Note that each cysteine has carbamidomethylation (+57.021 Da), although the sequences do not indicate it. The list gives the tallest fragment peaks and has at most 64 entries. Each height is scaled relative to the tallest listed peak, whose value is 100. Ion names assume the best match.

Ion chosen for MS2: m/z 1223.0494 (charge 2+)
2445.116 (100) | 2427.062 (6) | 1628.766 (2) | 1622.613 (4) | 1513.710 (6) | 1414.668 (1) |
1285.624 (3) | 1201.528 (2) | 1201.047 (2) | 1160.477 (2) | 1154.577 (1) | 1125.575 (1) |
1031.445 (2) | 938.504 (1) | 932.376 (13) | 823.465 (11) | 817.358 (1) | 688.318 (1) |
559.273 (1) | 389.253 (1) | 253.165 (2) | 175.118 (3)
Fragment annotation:
mz,ion
175.118,y1+
389.253,y3+
823.465,y7+
938.504,y8+
1154.577,y10+
1285.624,y11+
1414.668,y12+
1513.710,y13+
1628.766,y14+
559.273,b4+
688.318,b5+
817.358,b6+
932.376,b7+
1031.445,b8+
1160.477,b9+
1622.613,b13+
253.165,b2-NH3+
2445.116,precursor+
Peptide: IRCEEEDVEMSEDAYTVLTR
Estimated confidence: 99%
Modifications: only the fixed ones | Molecular formula: C100H161N27O40S2 | Theoretical neutral mass: 2444.0836 Da | Mass error: +0.3 ppm | Cleavages seen: 11 of 19 | Neutral mass: 2444.084 Da

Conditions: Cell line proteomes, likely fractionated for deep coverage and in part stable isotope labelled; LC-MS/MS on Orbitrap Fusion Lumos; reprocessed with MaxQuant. Protein cleavage by trypsin. Measured on Orbitrap Fusion Lumos.